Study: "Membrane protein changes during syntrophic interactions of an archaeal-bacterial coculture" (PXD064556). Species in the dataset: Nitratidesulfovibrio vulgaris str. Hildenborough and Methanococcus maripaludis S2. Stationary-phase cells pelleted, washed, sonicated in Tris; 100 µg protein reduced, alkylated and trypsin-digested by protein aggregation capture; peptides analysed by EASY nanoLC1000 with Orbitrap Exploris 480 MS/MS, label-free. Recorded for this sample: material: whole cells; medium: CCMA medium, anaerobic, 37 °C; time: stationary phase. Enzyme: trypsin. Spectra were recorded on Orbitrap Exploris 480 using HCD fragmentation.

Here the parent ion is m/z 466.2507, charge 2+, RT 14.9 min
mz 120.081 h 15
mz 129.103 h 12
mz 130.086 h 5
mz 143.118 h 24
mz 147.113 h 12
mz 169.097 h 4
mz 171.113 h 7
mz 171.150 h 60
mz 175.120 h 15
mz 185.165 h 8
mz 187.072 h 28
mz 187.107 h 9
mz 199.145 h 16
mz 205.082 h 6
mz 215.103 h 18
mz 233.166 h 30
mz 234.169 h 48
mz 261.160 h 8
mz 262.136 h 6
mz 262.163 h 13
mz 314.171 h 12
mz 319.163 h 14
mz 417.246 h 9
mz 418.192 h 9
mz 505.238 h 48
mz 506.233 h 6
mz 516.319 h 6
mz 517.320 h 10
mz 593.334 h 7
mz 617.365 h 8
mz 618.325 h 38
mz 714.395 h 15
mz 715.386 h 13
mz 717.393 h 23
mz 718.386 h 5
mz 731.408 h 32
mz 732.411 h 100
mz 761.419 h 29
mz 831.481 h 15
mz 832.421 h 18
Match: VDVLSGGER - firm, 99%
Bonds covered: 5 of 8
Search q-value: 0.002
Source protein: Energy-dependent translational throttle protein EttA (ettA, Q728L7)
Organism: Nitratidesulfovibrio vulgaris
Order not shown by the fragments: S5-E8
Peak identities:
505.238 → y5
618.325 → y6
717.393 → y7
215.103 → b2
832.421 → y8
175.120 → y1
314.171 → b3
187.107 → a2
Another precursor seems to contribute: VVNTVLER, charge 2, m/z 465.28; its peaks: b2 199.145, y3 417.246, y4 516.319, y5 617.365, y6 731.408